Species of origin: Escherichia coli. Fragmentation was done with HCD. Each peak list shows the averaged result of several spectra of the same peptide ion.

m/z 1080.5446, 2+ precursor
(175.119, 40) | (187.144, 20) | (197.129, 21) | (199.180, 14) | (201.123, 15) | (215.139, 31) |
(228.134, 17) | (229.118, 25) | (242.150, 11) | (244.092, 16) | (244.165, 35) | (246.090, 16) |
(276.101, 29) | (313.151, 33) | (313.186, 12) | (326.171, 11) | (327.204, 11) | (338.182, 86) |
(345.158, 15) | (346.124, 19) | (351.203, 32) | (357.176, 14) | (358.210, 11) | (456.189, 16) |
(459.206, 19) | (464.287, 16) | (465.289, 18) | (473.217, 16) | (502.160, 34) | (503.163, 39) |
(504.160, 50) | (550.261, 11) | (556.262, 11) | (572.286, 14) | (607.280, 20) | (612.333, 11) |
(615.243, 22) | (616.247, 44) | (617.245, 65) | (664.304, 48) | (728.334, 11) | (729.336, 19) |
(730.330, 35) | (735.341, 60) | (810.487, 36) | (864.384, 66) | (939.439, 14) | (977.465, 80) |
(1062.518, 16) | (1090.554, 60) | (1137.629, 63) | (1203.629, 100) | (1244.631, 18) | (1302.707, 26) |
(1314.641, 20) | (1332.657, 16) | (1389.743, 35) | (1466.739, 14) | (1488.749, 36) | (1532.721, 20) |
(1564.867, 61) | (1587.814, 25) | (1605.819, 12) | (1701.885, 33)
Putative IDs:
#1 LTEDPNTSVLLLEAGGPDYR	very strong
Chemical formula: C94H150N24O34
Theoretical neutral mass: 2159.0746 Da
Matched intensity: 47%
Backbone bonds with an ion: 15 of 19
Species: Escherichia coli
Residues the ladder does not order: L1-T2, E3-D4, N6-T7, P17-D18
Peak identities:
  175.119 y1+
  187.144 a2+
  197.129 b2-H2O+
  215.139 b2+
  313.151 int(PNT)
  326.171 b3-H2O+
  338.182 y2+
  346.124 int(TED)
  459.206 b4+
  550.261 y4+
  556.262 b5+
  607.280 y5+
  612.333 int(PNTSVL)
  664.304 y6+
  735.341 y7+
  864.384 y8+
  939.439 b9-H2O+
  977.465 y9+
  1090.554 y10+
  1203.629 y11+
  1302.707 y12+
  1389.743 y13+
  1587.814 y15-NH3+
  1701.885 y16+